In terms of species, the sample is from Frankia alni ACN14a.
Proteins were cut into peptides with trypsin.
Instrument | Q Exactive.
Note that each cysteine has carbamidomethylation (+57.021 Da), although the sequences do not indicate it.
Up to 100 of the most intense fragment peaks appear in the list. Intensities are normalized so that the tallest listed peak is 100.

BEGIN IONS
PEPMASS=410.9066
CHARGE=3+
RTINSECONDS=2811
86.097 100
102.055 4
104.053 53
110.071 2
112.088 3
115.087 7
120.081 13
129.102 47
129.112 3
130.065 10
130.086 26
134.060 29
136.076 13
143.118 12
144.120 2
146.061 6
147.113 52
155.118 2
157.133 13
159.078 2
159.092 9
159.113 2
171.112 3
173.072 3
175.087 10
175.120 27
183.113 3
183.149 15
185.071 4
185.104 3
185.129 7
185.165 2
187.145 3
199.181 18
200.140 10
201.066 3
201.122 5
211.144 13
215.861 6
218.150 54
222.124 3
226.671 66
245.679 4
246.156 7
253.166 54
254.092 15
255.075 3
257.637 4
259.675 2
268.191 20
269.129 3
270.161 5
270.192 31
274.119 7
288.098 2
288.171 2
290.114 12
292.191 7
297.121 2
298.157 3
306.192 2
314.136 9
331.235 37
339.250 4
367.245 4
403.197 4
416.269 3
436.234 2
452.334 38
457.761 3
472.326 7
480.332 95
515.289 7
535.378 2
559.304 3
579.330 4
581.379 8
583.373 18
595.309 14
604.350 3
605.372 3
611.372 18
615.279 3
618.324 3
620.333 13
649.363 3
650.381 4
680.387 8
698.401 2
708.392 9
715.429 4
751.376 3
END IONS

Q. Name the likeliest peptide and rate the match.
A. LRPLMSW[+15.9949]IAK
Posterior probability: 90%
Alternative assignments: LRPLM[+15.9949]SWIAK, 10%

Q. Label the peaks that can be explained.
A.
| m/z | ion |
|---|---|
| 86.097 | imm(L/I) |
| 480.332 | b4 |
| 253.166 | b2-NH3 |
| 218.150 | y2 |
| 104.053 | imm(M) |
| 147.113 | y1 |
| 129.102 | y1-H2O |
| 452.334 | a4 |
| 331.235 | y3 |
| 270.192 | b2 |
| 175.120 | b3-H2O²⁺ |
| 130.086 | y1-NH3 |
| 583.373 | a5 |
| 611.372 | b5 |
| 183.149 | PL-CO internal |
| 157.133 | IA-CO internal |
| 211.144 | PL internal |
| 620.333 | y5 |
| 290.114 | SW[+15.9949] internal |
| 200.140 | y2-H2O |
| 159.092 | imm(W) |
| 680.387 | b6-H2O |
| 185.129 | IA internal |
| 201.122 | y2-NH3 |
| 339.250 | a3 |
| 367.245 | b3 |
| 403.197 | SW[+15.9949]I internal |
| 112.088 | imm(R-NH3) |
| 751.376 | y6 |
| 129.112 | imm(R) |
| 559.304 | y9²⁺ |
| 306.192 | b5²⁺ |
| 698.401 | b6 |

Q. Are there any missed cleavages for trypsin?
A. Missed cleavages: none.